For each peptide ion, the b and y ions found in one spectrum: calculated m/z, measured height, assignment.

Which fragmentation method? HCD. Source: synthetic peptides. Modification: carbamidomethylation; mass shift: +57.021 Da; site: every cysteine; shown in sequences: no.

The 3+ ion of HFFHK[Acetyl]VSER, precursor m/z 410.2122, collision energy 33
175.12	86	y1
285.13	57	b2
304.16	8	y2
330.69	4	y5++
370.19	20	b5++
391.19	88	y3
399.22	38	y6++
419.72	4	b6++
432.20	44	b3
472.75	13	y7++
490.26	100	y4
569.26	17	b4
660.37	68	y5
797.43	16	y6

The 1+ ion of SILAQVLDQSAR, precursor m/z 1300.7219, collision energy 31
175.12	12	y1
201.12	4	b2
246.16	5	y2
314.21	6	b3
333.19	6	y3
385.24	5	b4
461.25	100	y4
513.30	8	b5
576.27	4	y5
612.37	11	b6
840.48	5	b8

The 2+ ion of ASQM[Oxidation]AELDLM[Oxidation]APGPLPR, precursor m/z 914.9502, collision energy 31
159.08	10	b2
175.12	15	y1
272.17	32	y2
287.14	27	b3
434.17	23	b4
482.31	6	y4
505.21	12	b5
634.25	12	b6
636.38	100	y6
707.42	41	y7
854.46	29	y8
862.36	7	b8
967.54	26	y9
1082.57	58	y10
1195.65	50	y11
1324.69	30	y12
1395.73	38	y13
1542.77	9	y14

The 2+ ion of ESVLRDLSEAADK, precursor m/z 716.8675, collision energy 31
147.11	90	y1
217.08	11	b2
262.14	100	y2
316.15	7	b3
333.18	43	y3
404.21	51	y4
515.26	17	b9++
533.26	10	y5
550.78	16	b10++
608.83	9	y11++
620.29	20	y6
652.35	36	y12++
700.36	25	b6
733.37	15	y7
813.45	17	b7
848.40	9	y8
900.48	19	b8
1029.52	67	b9
1100.56	43	b10
1117.58	7	y10
1171.60	64	b11
1286.62	82	b12